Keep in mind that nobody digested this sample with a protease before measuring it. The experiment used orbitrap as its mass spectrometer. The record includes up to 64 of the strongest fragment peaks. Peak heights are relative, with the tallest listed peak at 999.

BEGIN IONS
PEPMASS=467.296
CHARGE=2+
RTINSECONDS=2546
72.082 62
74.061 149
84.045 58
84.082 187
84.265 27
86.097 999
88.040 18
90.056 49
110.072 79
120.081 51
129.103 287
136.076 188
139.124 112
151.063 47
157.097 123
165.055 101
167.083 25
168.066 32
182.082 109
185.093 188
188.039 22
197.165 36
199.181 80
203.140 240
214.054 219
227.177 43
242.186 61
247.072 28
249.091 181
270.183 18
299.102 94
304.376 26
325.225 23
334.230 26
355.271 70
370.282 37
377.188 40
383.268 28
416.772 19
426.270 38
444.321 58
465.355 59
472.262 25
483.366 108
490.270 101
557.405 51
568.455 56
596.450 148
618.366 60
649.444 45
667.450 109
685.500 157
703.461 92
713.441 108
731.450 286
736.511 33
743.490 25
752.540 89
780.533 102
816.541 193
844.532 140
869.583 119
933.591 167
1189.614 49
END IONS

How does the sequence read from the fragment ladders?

The 2+ precursor at m/z 467.296 corresponds to a neutral mass of 932.577 Da.

y series (read from the C-terminus; start 19.018, water plus a proton):
y1 90.056: +71.038 = A
y2 203.140: +113.084 = L/I
y4 444.321: +241.181 = a gap that may be K + L/I (this step gives no order)
y5 557.405: +113.084 = L/I
y6 685.500: +128.095 = K
Spacing between the final y ion and MH+: 248.08 = a gap that may be M(+15.99) + T (this step gives no order)

b ladder as read from the N-terminus, with a proton (1.007) as the base:
b2 249.091: +248.084 = a gap that may be M(+15.99) + T (this step gives no order)
b3 377.188: +128.097 = K
b4 490.270: +113.082 = L/I
b5 618.366: +128.096 = K
b6 731.450: +113.084 = L/I
b7 844.532: +113.082 = L/I
Gap between the last b ion and the whole peptide (MH+, less water): 71.04 = A

Reading, N- to C-terminus: [248.084 Da]KLKLLA (unresolved stretches are given as masses). Read L as L or I.

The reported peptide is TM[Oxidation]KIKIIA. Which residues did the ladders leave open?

248.084: TM[Oxidation], 248.083 by calculation
Calculated mass 932.573 Da; observed 932.577 Da.

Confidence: secure, 99%
Fragment annotation: {"74.061": "a1", "84.082": "immonium K-NH3", "86.097": "immonium L/I", "90.056": "y1", "185.093": "b2-CH4SO", "199.181": "int. II-CO", "203.140": "y2", "227.177": "int. II", "242.186": "int. KI", "249.091": "b2", "355.271": "int. IKI", "370.282": "int. KIK", "377.188": "b3", "416.772": "y7²⁺", "426.270": "b4-CH4SO", "444.321": "y4", "472.262": "b4-H2O", "483.366": "int. KIKI", "490.270": "b4", "557.405": "y5", "618.366": "b5", "667.450": "b6-CH4SO", "685.500": "y6", "713.441": "b6-H2O", "731.450": "b6", "780.533": "b7-CH4SO", "816.541": "a7", "844.532": "b7"}